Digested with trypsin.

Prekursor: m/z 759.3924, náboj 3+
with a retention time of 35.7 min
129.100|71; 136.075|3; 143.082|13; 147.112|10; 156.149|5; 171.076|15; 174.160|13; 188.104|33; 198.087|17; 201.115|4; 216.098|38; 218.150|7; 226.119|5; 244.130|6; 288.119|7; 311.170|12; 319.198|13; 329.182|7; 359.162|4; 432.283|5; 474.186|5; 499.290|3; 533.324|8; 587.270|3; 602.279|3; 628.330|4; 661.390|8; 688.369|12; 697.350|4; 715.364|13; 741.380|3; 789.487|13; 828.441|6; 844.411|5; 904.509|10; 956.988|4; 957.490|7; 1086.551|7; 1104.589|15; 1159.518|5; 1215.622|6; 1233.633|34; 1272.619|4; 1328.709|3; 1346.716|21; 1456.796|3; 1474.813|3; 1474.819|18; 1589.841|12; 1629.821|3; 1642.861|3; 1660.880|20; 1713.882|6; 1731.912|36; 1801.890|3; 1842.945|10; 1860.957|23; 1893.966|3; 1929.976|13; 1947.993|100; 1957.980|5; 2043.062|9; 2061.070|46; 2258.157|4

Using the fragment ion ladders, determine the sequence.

Precursor record: m/z 759.3924 | charge 3+ | neutral mass 2275.155 Da.

y ions, from the C-terminus, starting at water plus a proton (19.018):
y1 147.112: +128.094 = K
y2 218.150: +71.038 = A
y3 319.198: +101.048 = T
y4 432.283: +113.085 = L/I
y5 533.324: +101.041 = T
y6 661.390: +128.066 = Q
y7 789.487: +128.097 = K
y8 904.509: +115.022 = D
y10 1104.589: +200.080 = a mass that would fit A + E, or C + P
y11 1233.633: +129.044 = E
y12 1346.716: +113.083 = L/I
y13 1474.813: +128.097 = K
y14 1589.841: +115.028 = D
y15 1660.880: +71.039 = A
y16 1731.912: +71.032 = A
y17 1860.957: +129.045 = E
y18 1947.993: +87.036 = S
y19 2061.070: +113.077 = L/I
From the last y ion to the whole peptide (MH+): 215.09 = a mass that would fit N + T, or Q + S

b series, read from the N-terminus, beginning at a proton (1.007):
b2 216.098: +215.091 = a mass that would fit N + T, or Q + S
b3 329.182: +113.084 = L/I
b(n) 1957.980: +1628.798 = an unread stretch
Last b ion to MH+ minus water: 300.17 = an unread stretch

So far the sequence reads {215.091}LSEAADKLE{200.080}DKQTLTAK, with masses in place of the unread parts. Mass does not tell L from I, so L stands for either.

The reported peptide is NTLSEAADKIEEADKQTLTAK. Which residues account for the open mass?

Gap 215.091 -> NT (215.091)
Gap 200.080 -> EA (200.080)
The whole peptide comes to 2275.154 Da, against 2275.155 measured.

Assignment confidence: secure, 99%
Peak identities:
y18+ 1947.993
y19+ 2061.070
b2+ 216.098
y16+ 1731.912
y11+ 1233.633
a2+ 188.104
y17+ 1860.957
y12+ 1346.716
y15+ 1660.880
b2-H2O+ 198.087
y10+ 1104.589
y18-H2O+ 1929.976
int AA 143.082
y3+ 319.198
y7+ 789.487
y14+ 1589.841
b3-H2O+ 311.170
y1+ 147.112
y8+ 904.509
y17-H2O+ 1842.945
y19-H2O+ 2043.062
y5+ 533.324
y6+ 661.390
y2+ 218.150
b3+ 329.182
int SEA 288.119
y11-H2O+ 1215.622
int DK 244.130
y4+ 432.283
b18+ 1957.980
y15-H2O+ 1642.861
y12-H2O+ 1328.709
y13+ 1474.813
y13-H2O+ 1456.796